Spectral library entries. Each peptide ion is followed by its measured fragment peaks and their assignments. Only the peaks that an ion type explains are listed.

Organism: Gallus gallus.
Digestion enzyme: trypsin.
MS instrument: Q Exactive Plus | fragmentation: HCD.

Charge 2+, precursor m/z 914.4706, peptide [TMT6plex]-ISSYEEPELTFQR
112.087,4 immonium R-NH3; 120.081,12 immonium F; 158.092,4 y1-NH3; 175.119,34 y1; 199.107,5 EP-CO internal; 227.102,14 EP internal;
230.170,100 intact tag; 276.134,5 FQ internal; 286.150,12 y2-NH3; 303.178,4 y2; 315.259,35 a1; 340.186,6 PEL internal;
343.254,44 b1; 430.285,18 b2; 433.218,7 y3-NH3; 441.235,4 PELT internal; 450.243,5 y3; 489.321,5 a3;
517.317,17 b3; 534.263,5 y4-NH3; 551.293,7 y4; 652.385,8 a4; 664.375,23 y5; 680.381,11 b4;
809.423,32 b5; 873.444,5 y7-NH3; 890.471,52 y7; 905.463,14 precursor-H2O^2; 910.465,11 a6; 938.464,50 b6;
1019.515,16 y8; 1148.555,11 y9; 1164.562,18 b8; 1277.638,7 b9; 1311.611,8 y10; 1360.673,4 b10-H2O;
1398.652,8 y11; 1485.684,38 y12
Conf.: confident, 99%

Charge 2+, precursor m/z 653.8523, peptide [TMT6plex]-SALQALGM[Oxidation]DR
112.087,2 immonium R-NH3; 158.092,1 y1-NH3; 175.119,13 y1; 230.170,16 intact tag; 273.119,2 y2-NH3; 289.207,2 a1;
290.145,2 y2; 317.201,4 b1; 360.244,2 a2; 388.238,4 b2; 473.328,1 a3; 501.324,4 b3;
621.852,100 precursor-CH4SO^2; 629.380,6 b4; 700.417,8 b5; 742.387,2 y7-CH4SO; 813.500,5 b6; 855.463,1 y8-CH4SO;
870.522,1 b7; 926.500,3 y9-CH4SO; 1068.579,3 b9-CH4SO
Conf.: confident, 99%

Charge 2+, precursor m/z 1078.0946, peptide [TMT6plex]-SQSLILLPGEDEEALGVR
158.092,7 y1-NH3; 175.118,35 y1; 230.169,47 intact tag; 289.208,5 a1; 317.201,27 b1; 399.152,6 PGED internal;
417.265,8 a2; 445.256,20 b2; 504.297,5 a3; 515.326,20 y5; 532.291,42 b3; 617.380,22 a4;
627.366,7 b4-H2O; 644.375,12 y6; 645.374,74 b4; 730.468,9 a5; 758.459,83 b5; 773.412,37 y7;
843.545,6 a6; 871.543,93 b6; 888.440,10 y8; 984.624,61 b7; 1069.079,8 precursor-H2O^2; 1069.579,19 precursor-NH3^2;
1074.503,7 y10; 1171.555,100 y11; 1284.640,30 y12; 1382.781,5 b11; 1397.732,31 y13; 1510.800,18 y14;
1623.882,7 y15; 1710.914,9 y16; 1981.054,5 b17
Conf.: confident, 99%

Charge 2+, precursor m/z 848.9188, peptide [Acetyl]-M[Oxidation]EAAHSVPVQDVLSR
102.055,3 immonium E; 110.071,52 immonium H; 175.119,11 y1; 181.108,5 AH-CO internal; 190.053,27 b1; 207.087,4 HS-H2O internal;
209.103,6 AH internal; 225.098,13 HS internal; 245.124,3 y2-NH3; 255.097,16 b2-CH4SO; 262.150,4 y2; 272.122,2 EAA internal;
278.125,3 AHS-H2O internal; 296.135,4 AHS internal; 306.156,3 HSV-H2O internal; 319.095,23 b2; 324.166,6 HSV internal; 325.188,3 PVQ internal;
326.134,20 b3-CH4SO; 375.234,4 y3; 390.132,22 b3; 397.171,7 b4-CH4SO; 440.213,8 PVQD internal; 461.167,6 b4;
474.302,28 y4; 534.230,11 b5-CH4SO; 539.281,5 PVQDV internal; 570.234,6 a5; 589.328,4 y5; 598.228,10 b5;
609.832,7 y11-H2O^2; 618.838,10 y11^2; 621.260,13 b6-CH4SO; 652.364,2 PVQDVL internal; 657.264,3 a6; 667.249,10 b6-H2O;
685.259,9 b6; 717.388,5 y6; 720.328,3 b7-CH4SO; 766.317,8 b7-H2O; 784.327,3 b7; 816.455,4 y7;
816.919,11 precursor-CH4SO^2; 895.495,3 y8-H2O; 896.482,4 y8-NH3; 913.508,100 y8; 1012.576,26 y9; 1081.590,3 y10-H2O;
1099.608,52 y10; 1218.650,2 y11-H2O; 1219.648,3 y11-NH3; 1236.667,20 y11; 1307.709,8 y12
Conf.: confident, 99%